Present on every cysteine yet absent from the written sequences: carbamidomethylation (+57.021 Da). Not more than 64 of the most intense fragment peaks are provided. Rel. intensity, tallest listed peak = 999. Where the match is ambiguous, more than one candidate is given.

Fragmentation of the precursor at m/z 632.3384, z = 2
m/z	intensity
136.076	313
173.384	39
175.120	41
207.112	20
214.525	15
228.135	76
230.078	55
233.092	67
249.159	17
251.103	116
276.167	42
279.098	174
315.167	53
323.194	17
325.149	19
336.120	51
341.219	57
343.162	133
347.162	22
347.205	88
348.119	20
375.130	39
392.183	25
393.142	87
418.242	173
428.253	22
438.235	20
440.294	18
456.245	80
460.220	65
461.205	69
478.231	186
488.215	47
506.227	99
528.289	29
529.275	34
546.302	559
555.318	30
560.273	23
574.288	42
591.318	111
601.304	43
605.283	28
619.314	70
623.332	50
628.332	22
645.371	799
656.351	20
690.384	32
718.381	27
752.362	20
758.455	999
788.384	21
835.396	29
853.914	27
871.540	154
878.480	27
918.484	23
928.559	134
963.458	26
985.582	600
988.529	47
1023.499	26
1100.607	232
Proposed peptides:
- YDGGLLVQAATR (confident, 99%)
Mods: none
Elemental formula: C55H90N16O18
Precursor error: +0.3 ppm
Matched intensity: 85%
Bonds covered: 11 of 11
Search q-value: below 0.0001
Neutral mass: 1262.662 Da
Order not fixed by the main ion series: none
Fragment assignments: immonium Y = 136.076, y1 = 175.120, internal-VQ = 228.135, internal-DGG = 230.078, a2 = 251.103, y2 = 276.167, b2 = 279.098, b3 = 336.120, internal-LVQ = 341.219, internal-DGGL = 343.162, y3 = 347.205, b4-H2O = 375.130, b4 = 393.142, y4 = 418.242, a5 = 478.231, b5-H2O = 488.215, b5 = 506.227, y5-H2O = 528.289, y5-NH3 = 529.275, y5 = 546.302, a6 = 591.318, b6-H2O = 601.304, b6 = 619.314, precursor-H2O²⁺ = 623.332, y6 = 645.371, a7 = 690.384, b7 = 718.381, y7 = 758.455, y8 = 871.540, y9 = 928.559, y10 = 985.582, y11 = 1100.607

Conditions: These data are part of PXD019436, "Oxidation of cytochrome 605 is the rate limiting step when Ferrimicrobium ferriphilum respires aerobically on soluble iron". The biological source of the sample is Ferrimicrobium acidiphilum DSM 19497. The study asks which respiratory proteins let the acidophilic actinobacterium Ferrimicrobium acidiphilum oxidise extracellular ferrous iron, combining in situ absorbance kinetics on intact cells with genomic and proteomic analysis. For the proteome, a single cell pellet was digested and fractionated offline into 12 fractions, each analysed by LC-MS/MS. Proteins were digested with trypsin. Spectra were recorded on Orbitrap Fusion using HCD fragmentation.